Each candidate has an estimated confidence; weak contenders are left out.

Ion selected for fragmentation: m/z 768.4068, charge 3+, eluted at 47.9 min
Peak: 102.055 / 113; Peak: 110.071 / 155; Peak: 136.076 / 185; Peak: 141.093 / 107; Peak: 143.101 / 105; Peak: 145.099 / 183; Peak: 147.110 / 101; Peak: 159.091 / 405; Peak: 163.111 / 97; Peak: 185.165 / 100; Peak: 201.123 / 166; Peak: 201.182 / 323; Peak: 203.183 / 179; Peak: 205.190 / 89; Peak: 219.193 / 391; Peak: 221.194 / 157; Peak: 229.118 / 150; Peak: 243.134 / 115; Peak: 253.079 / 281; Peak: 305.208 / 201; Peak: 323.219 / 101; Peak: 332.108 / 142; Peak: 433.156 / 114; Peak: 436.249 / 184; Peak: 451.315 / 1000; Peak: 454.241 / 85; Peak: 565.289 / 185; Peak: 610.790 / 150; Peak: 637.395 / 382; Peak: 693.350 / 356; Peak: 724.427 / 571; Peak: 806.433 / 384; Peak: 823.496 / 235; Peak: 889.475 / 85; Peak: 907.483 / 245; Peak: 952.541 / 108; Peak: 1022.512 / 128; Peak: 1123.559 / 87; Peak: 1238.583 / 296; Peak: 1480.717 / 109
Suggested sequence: [iTRAQ8plex]-MEQLTN[Deamidated]TDLEVSWK[iTRAQ8plex]
Confidence in the match: high
Theoretical neutral mass: 2302.1976 Da | Mass error: +0.4 ppm | Bond coverage: 13 of 13 | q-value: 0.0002 | Protein's organism: Penaeus vannamei | Observed mass: 2302.199 Da
Fragment ions:
mz,ion
451.315,y1
637.395,y2
724.427,y3
823.496,y4
952.541,y5
436.249,b1
565.289,b2
693.350,b3
806.433,b4
907.483,b5
1022.512,b6
1123.559,b7
1238.583,b8
1480.717,b10
889.475,b5-H2O
201.123,internal DL-CO
229.118,internal DL
243.134,internal LE
332.108,internal N[Deamidated]TD
433.156,internal TN[Deamidated]TD
102.055,imm E
159.091,imm W

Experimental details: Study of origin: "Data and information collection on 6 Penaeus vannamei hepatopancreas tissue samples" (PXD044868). Biological source: Penaeus vannamei. Experimental condition: material: hepatopancreas; treatment: white spot syndrome virus infection; time: 12 h post infection. Digestion enzyme: trypsin. MS/MS acquired on Q Exactive HF.